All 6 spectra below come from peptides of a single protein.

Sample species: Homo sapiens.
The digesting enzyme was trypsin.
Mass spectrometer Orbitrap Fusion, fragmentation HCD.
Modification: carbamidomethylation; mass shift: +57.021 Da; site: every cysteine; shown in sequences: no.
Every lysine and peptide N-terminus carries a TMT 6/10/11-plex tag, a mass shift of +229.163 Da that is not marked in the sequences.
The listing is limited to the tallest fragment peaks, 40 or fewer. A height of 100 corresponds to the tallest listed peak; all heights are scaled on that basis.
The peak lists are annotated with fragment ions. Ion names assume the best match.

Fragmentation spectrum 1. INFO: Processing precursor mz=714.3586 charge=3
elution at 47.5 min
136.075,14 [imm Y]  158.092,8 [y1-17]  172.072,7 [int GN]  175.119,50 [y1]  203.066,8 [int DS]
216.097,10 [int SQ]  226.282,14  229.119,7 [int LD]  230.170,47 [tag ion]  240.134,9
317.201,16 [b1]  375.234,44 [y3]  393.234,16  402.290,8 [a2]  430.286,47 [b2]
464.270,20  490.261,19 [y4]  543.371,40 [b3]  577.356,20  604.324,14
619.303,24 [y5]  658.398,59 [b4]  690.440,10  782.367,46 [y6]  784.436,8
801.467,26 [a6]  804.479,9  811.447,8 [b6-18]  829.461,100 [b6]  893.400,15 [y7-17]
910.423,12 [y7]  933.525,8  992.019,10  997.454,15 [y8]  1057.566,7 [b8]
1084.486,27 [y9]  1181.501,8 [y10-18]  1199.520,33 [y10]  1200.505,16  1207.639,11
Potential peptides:
1. SLLDGNIDSSQYEDSLR (near certain)

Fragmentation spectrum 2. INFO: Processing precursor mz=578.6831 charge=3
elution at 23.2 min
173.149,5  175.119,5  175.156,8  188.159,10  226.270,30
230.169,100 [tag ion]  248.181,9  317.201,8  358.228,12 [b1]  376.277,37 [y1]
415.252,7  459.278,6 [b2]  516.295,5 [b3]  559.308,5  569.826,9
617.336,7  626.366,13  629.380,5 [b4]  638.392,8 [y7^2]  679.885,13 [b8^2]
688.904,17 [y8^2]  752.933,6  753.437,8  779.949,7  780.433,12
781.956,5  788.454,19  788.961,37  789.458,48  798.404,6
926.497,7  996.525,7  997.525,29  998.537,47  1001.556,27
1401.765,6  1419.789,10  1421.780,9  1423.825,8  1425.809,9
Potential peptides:
1. QTGIQKEDK (near certain)

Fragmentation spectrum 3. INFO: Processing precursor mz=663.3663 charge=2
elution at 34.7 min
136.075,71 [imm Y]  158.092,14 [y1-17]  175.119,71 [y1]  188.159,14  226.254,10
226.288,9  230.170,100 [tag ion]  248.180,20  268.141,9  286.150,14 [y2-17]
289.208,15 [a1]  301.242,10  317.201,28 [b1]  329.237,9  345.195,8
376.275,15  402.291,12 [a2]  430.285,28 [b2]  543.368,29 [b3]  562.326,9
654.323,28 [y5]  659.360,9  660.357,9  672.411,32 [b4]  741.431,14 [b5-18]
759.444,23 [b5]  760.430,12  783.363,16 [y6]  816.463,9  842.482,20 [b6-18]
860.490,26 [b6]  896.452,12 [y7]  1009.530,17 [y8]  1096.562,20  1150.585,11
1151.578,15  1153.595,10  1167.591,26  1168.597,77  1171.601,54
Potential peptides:
1. SLLESTYQR (near certain)

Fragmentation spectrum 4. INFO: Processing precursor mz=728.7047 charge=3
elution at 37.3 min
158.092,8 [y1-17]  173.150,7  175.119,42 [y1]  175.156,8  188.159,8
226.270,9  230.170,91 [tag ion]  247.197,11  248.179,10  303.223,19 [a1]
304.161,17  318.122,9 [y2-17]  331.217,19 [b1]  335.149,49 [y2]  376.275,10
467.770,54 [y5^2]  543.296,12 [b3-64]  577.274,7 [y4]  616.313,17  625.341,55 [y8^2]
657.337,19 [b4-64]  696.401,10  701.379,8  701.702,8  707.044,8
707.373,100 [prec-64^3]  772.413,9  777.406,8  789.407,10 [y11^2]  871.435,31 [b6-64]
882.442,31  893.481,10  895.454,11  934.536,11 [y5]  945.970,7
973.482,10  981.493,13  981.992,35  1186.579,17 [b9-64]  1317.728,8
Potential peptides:
1. TM(ox)ENVDSLDKLECR (near certain)

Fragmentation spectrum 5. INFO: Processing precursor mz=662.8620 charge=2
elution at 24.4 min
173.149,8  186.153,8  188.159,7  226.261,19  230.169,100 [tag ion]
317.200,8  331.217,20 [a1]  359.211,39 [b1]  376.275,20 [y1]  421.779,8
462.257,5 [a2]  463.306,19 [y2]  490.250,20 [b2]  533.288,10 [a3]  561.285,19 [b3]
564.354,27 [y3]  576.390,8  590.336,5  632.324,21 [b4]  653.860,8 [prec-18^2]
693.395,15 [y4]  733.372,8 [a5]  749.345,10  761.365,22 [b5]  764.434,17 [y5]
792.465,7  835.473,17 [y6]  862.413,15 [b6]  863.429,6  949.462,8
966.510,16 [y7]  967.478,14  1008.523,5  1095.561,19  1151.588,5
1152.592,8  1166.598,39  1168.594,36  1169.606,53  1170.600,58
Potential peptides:
1. EMAAETSK (near certain)

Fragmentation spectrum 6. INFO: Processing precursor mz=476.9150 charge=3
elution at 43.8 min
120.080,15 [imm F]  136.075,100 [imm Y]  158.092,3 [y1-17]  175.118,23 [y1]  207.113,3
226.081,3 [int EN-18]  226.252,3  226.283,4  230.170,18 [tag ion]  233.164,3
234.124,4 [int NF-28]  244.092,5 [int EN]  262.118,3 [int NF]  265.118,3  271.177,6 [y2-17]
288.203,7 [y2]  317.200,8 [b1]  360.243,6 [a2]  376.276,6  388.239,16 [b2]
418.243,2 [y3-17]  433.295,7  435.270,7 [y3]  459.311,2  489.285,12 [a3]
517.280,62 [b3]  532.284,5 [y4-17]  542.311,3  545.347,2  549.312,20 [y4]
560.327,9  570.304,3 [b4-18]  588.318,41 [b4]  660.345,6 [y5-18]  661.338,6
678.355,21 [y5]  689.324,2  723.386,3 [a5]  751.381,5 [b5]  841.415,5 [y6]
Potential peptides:
1. SAEAYENFLR (near certain)

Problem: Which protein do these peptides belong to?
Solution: Paired amphipathic helix protein Sin3a (SIN3A, Q96ST3).

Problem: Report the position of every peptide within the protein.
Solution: SAEAYENFLR (476-485), QTGIQKEDK (801-809), SLLDGNIDSSQYEDSLR (968-984), SLLESTYQR (1044-1052), TMENVDSLDKLECR (1155-1168), EMAAETSK (1225-1232).

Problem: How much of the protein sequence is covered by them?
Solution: 5% coverage, from 67 of 1273 residues.